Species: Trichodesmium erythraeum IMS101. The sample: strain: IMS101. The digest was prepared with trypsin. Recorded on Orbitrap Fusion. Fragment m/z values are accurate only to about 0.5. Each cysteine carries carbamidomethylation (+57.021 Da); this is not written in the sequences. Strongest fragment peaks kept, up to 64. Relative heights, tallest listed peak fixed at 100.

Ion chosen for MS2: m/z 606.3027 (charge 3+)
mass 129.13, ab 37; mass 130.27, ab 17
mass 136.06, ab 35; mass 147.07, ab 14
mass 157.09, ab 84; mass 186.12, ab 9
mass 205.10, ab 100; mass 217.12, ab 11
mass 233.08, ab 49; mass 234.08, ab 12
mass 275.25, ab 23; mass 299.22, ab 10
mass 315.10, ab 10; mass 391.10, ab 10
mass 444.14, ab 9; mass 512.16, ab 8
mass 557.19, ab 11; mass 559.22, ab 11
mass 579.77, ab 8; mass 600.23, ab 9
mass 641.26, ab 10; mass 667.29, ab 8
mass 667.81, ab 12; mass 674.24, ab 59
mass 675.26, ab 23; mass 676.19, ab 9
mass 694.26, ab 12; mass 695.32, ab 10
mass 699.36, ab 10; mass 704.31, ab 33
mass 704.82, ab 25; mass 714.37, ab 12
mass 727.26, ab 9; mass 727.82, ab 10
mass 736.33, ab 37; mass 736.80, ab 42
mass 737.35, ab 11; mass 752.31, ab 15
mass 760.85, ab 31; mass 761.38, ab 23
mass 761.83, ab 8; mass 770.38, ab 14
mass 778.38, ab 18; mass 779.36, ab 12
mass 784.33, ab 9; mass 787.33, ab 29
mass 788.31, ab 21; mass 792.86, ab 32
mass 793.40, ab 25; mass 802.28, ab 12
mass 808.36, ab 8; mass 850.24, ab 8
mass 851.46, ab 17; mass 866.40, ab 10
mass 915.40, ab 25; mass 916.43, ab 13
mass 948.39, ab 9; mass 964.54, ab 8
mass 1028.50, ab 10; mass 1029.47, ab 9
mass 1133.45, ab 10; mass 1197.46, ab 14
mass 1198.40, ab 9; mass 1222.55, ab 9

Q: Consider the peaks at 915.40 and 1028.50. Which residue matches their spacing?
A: Subtraction gives 113.10, which matches the residue mass of leucine or isoleucine (L/I) (113.08).

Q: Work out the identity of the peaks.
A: 147.07 (y(1) +K) | 275.25 (y(2) +K) | 778.38 (y(6)) | 915.40 (y(7) +H) | 1028.50 (y(8) +L) | 579.77 (y(9)^2 +E) | 736.80 (y(12)^2 +GQE) | 792.86 (y(13)^2 +I) | 233.08 (b(2) +TM) | 129.13 (y(1)-H2O) | 850.24 (y(14)-NH3^2) | 205.10 (a(2)) | 916.43 (y(7) iso1)

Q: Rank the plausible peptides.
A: TMIGQEELHNM[Oxidation]EIKK (99%)

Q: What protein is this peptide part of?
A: Ferritin and Dps (Tery_2787, Q110V6), residues 127 to 141.